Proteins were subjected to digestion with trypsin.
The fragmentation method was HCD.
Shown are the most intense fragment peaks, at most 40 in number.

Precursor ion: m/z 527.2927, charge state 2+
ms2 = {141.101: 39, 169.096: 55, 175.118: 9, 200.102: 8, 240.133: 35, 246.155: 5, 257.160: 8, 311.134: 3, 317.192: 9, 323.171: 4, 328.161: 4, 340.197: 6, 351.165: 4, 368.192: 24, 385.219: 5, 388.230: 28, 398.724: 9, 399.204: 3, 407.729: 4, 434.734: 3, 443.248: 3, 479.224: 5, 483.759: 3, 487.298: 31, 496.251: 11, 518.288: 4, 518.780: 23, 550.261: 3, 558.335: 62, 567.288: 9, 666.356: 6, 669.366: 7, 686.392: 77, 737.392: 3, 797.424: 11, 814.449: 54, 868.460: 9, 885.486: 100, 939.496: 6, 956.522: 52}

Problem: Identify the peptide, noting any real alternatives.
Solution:
1) PAAQQAVAAAR | 0.99

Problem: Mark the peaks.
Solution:
m/z 175.118: y1
m/z 246.155: y2
m/z 317.192: y3
m/z 388.230: y4
m/z 487.298: y5
m/z 558.335: y6
m/z 686.392: y7
m/z 814.449: y8
m/z 407.729: y8(2+)
m/z 885.486: y9
m/z 443.248: y9(2+)
m/z 956.522: y10
m/z 169.096: b2
m/z 240.133: b3
m/z 368.192: b4
m/z 496.251: b5
m/z 567.288: b6
m/z 666.356: b7
m/z 737.392: b8
m/z 669.366: y7-NH3
m/z 797.424: y8-NH3
m/z 868.460: y9-NH3
m/z 434.734: y9-NH3(2+)
m/z 939.496: y10-NH3
m/z 351.165: b4-NH3
m/z 479.224: b5-NH3
m/z 550.261: b6-NH3
m/z 141.101: a2
m/z 340.197: a4
m/z 518.288: precursor-H2O(2+)
m/z 518.780: precursor-NH3(2+)
m/z 200.102: internal AQ
m/z 328.161: internal AQQ

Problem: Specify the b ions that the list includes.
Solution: b2, b3, b4, b5, b6, b7 and b8.

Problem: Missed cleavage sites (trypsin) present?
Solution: None were missed.

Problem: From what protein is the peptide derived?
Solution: 40S ribosomal protein S26 (FGENESH: predicted gene_6.258, A0A0K3CG32, Rhodotorula toruloides), residues 153 to 163 (not unique: other genes encoding it, 2).

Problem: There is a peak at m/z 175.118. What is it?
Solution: The peak at m/z 175.118 is y1: the last residue (R), charge 1+.